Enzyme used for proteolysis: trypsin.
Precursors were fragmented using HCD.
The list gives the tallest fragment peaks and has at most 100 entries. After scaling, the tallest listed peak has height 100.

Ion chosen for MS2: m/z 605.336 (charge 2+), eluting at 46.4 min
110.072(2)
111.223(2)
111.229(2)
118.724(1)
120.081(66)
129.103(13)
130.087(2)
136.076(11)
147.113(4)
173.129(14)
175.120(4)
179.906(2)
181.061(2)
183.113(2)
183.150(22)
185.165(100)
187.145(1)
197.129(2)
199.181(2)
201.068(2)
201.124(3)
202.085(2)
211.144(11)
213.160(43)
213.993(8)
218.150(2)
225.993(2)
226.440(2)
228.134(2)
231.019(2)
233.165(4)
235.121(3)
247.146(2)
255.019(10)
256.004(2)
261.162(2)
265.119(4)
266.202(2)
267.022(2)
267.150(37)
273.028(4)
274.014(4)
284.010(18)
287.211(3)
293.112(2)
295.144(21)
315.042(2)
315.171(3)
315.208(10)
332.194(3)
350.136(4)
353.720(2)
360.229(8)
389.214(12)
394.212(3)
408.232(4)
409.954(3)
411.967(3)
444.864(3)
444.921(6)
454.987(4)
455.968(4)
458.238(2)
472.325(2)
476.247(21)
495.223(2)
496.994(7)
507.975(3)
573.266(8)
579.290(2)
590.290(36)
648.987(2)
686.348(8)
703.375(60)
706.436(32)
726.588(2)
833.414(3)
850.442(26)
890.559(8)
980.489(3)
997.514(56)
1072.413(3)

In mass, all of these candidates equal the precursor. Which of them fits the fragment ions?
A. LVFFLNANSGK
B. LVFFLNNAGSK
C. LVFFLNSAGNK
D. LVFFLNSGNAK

Choice D, LVFFLNSGNAK. Number of matched b and y ions: 8 for A, 8 for B, 9 for C and 11 for D.

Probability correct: 99%
Interpreted peaks:
- y1, 147.113
- y2, 218.150
- y3, 332.194
- y4, 389.214
- y5, 476.247
- y6, 590.290
- y7, 703.375
- y8, 850.442
- y9, 997.514
- b2, 213.160
- b3, 360.229
- y1-H2O, 129.103
- y1-NH3, 130.087
- y2-NH3, 201.124
- y3-NH3, 315.171
- y5-H2O, 458.238
- y6-NH3, 573.266
- y7-NH3, 686.348
- y8-NH3, 833.414
- y9-NH3, 980.489
- a2, 185.165
- internal LN, 228.134
- internal FL-CO, 233.165
- internal VF, 247.146
- internal FL, 261.162
- internal FF-CO, 267.150
- internal FF, 295.144
- internal VFF, 394.212
- internal FFL, 408.232
- Imm-F, 120.081